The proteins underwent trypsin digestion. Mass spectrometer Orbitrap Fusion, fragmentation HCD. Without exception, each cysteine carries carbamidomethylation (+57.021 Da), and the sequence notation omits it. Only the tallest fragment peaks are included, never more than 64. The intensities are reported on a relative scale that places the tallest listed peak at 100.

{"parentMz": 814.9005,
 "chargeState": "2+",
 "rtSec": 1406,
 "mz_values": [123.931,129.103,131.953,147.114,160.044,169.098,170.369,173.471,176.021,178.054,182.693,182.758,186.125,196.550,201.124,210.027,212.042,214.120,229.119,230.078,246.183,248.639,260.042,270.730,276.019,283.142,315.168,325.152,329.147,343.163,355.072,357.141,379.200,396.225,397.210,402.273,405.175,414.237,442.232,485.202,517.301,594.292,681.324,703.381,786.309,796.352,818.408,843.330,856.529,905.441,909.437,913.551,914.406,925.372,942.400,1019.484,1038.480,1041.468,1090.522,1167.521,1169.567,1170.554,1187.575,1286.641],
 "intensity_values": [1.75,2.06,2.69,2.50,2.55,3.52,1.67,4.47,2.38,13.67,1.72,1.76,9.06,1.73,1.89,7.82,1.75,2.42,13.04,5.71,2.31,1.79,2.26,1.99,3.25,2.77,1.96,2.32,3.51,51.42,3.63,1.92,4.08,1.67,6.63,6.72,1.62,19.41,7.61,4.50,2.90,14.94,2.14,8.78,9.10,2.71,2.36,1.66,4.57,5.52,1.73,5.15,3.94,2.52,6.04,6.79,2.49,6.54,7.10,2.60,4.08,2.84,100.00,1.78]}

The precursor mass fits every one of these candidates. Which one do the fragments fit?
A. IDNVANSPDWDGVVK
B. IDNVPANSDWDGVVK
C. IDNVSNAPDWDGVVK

B

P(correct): 99%
Annotated peaks:
1187.575 → y_11
343.163 → b_3
414.237 → a_4
594.292 → y_11^2
229.119 → b_2
186.125 → int. NV-CO
703.381 → y_6
442.232 → b_4
1090.522 → y_10
1019.484 → y_9
402.273 → y_4
230.078 → int. DN
905.441 → y_8
485.202 → int. PANSD
1169.567 → y_11-H2O
169.098 → int. PA
329.147 → int. DNV
517.301 → y_5
1170.554 → y_11-NH3
283.142 → int. PAN
147.114 → y_1
214.120 → int. NV
818.408 → y_7
325.152 → b_3-H2O
246.183 → y_2
129.103 → y_1-H2O
315.168 → a_3
201.124 → a_2
1286.641 → y_12